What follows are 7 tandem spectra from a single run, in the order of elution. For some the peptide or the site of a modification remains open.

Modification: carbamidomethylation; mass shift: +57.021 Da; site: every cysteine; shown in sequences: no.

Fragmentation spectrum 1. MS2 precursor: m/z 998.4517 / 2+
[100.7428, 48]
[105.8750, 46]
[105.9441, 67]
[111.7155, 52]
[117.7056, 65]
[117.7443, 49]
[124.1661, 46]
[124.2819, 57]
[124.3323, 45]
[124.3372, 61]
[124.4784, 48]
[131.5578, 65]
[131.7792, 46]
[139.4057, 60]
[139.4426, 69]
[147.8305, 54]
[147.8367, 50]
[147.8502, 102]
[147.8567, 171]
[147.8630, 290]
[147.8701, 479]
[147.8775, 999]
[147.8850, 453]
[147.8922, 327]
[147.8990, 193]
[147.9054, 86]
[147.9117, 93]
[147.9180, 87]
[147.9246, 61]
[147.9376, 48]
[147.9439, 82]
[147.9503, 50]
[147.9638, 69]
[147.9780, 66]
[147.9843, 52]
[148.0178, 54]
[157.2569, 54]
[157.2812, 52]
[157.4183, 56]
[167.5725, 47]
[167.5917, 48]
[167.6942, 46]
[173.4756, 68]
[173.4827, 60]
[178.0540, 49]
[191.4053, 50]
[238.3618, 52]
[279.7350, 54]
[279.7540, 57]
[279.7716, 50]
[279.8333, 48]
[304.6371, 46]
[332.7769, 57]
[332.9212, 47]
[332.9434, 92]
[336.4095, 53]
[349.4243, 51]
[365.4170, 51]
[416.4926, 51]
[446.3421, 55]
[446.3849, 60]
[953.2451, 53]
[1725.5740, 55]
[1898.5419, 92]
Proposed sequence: no confident match
Neutral mass: 1994.889 Da

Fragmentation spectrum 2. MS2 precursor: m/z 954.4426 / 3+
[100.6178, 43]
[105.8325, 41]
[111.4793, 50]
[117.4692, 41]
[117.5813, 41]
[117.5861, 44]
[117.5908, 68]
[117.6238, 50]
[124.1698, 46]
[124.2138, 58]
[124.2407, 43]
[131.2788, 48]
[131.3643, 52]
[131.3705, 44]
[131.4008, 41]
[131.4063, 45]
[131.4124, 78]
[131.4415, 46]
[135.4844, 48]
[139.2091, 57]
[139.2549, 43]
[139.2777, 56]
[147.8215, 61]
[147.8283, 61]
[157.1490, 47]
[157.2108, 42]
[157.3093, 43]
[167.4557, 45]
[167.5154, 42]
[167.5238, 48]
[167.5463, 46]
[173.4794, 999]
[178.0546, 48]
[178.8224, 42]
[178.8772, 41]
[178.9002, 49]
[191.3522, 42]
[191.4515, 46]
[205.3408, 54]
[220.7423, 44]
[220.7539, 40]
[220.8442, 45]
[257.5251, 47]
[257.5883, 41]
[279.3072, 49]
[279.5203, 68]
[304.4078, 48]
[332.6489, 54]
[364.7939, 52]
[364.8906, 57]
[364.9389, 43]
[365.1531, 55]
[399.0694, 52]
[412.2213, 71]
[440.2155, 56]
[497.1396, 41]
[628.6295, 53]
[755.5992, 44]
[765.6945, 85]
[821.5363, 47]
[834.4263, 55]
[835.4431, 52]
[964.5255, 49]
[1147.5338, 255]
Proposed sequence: GAPDVQPPQSDTTTPDDAPHPTFWQR
Match confidence: possible, 60%
Other possibilities: -
Neutral mass: 2860.306 Da
Ion assignments:
834.4263	y6
1147.5338	y20++
440.2155	b5
412.2213	a5

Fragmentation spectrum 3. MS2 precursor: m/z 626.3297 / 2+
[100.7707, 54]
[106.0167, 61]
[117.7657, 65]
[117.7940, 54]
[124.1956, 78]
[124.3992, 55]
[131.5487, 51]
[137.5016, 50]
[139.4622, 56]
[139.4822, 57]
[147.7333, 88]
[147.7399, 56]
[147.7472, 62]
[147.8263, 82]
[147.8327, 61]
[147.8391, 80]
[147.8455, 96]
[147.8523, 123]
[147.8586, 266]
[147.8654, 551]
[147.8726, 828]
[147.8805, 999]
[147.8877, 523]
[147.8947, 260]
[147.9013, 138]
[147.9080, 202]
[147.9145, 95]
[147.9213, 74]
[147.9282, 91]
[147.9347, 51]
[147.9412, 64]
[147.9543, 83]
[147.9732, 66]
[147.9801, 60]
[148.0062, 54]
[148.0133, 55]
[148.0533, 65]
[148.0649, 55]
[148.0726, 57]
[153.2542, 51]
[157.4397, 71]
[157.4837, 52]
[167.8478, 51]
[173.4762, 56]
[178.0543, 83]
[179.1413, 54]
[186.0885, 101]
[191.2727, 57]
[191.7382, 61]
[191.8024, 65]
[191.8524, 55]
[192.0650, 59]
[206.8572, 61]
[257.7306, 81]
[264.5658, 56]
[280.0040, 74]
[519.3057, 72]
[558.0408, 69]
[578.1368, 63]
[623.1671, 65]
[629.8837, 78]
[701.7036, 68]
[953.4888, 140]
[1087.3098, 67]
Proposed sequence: GQLGMDYAIKR
Match confidence: unlikely, 30%
Other possibilities: -
Neutral mass: 1250.645 Da
Ion assignments:
953.4888	y8
186.0885	b2

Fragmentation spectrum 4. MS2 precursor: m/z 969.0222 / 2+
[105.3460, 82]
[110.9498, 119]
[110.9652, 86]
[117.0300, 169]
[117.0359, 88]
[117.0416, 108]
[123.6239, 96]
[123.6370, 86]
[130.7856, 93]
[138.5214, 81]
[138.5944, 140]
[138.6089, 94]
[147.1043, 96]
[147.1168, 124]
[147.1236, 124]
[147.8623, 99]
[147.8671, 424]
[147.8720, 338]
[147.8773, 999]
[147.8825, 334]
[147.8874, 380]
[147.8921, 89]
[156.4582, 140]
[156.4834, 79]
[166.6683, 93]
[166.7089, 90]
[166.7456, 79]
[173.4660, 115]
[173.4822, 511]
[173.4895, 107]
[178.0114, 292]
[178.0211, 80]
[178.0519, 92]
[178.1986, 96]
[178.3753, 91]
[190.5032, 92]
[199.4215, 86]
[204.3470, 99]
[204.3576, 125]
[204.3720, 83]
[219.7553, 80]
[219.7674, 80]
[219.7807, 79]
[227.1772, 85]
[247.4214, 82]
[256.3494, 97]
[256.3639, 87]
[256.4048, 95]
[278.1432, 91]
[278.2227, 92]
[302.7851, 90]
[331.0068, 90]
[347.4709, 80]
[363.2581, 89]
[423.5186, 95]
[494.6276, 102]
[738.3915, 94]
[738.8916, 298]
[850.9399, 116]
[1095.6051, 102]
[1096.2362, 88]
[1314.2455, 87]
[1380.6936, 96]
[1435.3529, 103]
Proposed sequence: no confident match
Neutral mass: 1936.030 Da

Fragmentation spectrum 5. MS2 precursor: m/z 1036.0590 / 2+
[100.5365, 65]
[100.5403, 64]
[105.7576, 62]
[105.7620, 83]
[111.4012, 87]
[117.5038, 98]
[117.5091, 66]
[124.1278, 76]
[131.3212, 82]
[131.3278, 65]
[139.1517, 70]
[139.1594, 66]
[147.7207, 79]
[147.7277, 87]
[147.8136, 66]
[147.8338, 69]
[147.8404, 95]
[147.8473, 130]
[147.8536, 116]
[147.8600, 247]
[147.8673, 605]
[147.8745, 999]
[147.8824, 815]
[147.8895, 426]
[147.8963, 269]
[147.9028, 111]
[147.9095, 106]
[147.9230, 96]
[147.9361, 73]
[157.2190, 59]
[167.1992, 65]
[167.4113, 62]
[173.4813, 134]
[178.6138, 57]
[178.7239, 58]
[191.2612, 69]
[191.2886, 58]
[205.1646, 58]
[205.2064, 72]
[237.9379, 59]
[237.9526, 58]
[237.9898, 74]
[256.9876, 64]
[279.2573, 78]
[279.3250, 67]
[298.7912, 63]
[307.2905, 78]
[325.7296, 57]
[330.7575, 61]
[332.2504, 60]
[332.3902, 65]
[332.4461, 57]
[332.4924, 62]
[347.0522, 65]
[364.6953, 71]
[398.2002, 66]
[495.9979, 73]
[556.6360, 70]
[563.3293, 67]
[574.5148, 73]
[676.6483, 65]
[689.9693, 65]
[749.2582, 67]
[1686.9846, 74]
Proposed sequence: not identified
Neutral mass: 2070.103 Da

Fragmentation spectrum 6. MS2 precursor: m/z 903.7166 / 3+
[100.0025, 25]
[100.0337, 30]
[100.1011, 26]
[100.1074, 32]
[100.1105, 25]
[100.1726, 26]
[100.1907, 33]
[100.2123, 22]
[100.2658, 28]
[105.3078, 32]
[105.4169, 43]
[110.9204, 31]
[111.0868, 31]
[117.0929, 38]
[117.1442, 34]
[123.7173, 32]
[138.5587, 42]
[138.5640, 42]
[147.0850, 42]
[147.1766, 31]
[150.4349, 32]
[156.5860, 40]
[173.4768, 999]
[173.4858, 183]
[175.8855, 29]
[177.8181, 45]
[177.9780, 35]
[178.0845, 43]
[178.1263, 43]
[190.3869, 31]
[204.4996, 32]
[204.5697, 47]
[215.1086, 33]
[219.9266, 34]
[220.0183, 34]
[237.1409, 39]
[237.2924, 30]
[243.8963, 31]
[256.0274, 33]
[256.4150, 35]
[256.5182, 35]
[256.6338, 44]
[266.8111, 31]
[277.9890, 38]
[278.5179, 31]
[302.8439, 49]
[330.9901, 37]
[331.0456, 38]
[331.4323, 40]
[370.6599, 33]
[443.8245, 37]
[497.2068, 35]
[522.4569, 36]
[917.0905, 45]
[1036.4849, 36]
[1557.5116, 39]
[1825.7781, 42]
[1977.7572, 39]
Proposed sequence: none found
Neutral mass: 2708.128 Da

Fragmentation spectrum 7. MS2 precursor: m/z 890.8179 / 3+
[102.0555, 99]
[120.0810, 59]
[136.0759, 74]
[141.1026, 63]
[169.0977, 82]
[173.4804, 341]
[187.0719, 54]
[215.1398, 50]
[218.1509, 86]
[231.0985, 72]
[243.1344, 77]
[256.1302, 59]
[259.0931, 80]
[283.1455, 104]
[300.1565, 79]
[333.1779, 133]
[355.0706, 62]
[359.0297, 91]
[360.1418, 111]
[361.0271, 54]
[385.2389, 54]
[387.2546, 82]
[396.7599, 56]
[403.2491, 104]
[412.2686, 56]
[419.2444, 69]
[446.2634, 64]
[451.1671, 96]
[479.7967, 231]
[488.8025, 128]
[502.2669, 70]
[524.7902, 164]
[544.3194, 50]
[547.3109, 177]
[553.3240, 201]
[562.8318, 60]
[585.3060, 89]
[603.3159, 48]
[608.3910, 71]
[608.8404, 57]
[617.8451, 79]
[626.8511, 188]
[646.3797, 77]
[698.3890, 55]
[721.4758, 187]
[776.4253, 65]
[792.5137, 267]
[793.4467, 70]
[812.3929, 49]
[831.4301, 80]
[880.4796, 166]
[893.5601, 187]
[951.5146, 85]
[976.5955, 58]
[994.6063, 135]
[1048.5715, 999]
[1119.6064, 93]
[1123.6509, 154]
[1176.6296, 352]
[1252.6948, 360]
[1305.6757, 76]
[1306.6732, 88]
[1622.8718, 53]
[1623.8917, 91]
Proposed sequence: MIVFSLRNASIISEVTIVNNQGHK
Match confidence: possible, 50%
Other possibilities: LPSGHVTGQPLGQQPAMLRELRER (unlikely, 5%)
Another sequence also explains some of the peaks.
Neutral mass: 2669.432 Da
Ion assignments for the leading candidate:
776.4253	y14++
1119.6064	b10
102.0555	immonium E
120.0810	immonium F

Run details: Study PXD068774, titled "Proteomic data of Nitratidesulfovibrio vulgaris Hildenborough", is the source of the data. Organism: Nitratidesulfovibrio vulgaris str. Hildenborough. The sample: strain: Hildenborough DSM 644; material: whole cell pellet; treatment: no sulfamethoxazole; dose: 0 µM; medium: hydrogen, acetate, sulfate; time: day 31, late stationary phase; extract: tryptic digest of crude extract. The sample was digested using trypsin. Run on Orbitrap Fusion, fragmented with HCD.